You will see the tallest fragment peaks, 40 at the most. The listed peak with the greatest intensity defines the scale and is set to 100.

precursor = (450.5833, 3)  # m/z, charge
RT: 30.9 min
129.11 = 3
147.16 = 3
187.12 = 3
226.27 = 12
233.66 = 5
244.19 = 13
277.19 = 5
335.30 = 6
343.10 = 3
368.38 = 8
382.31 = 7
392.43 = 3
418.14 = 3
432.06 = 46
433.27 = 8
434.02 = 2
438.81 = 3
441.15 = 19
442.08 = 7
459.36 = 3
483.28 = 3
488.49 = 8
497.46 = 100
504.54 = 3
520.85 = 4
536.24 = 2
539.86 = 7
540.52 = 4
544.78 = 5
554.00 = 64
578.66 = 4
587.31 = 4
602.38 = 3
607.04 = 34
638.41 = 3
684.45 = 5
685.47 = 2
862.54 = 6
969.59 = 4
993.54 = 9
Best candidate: HGDRSPIVMLPK (prob. 0.99)
Elemental formula: C59H100N18O16S; Calculated mass: 1348.7285 Da; Precursor mass error: -0.3 ppm; Explained intensity: 74%; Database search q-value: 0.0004; Order taken from the database: G2-D3, P6-I7
Assigned peaks: 129.11 -> y1-18 | 147.16 -> y1 | 226.27 -> y2-18 | 233.66 -> b4^2 | 244.19 -> y2 | 277.19 -> b5^2 | 382.31 -> b7^2 | 432.06 -> b8^2 | 497.46 -> b9^2 | 520.85 -> y9^2 | 536.24 -> b5-17 | 544.78 -> b10-18^2 | 554.00 -> b10^2 | 587.31 -> y5 | 602.38 -> b11^2 | 607.04 -> y11^2 | 862.54 -> b8 | 993.54 -> b9

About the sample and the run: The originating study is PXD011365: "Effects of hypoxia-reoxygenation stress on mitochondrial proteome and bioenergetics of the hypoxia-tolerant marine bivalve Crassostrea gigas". The biological source of the sample is Magallana gigas. Recorded for this sample: material: gill mitochondria. Proteins were cut into peptides with trypsin. How were the ions fragmented? By CID. Expect fragment mass errors of up to 0.5 m/z.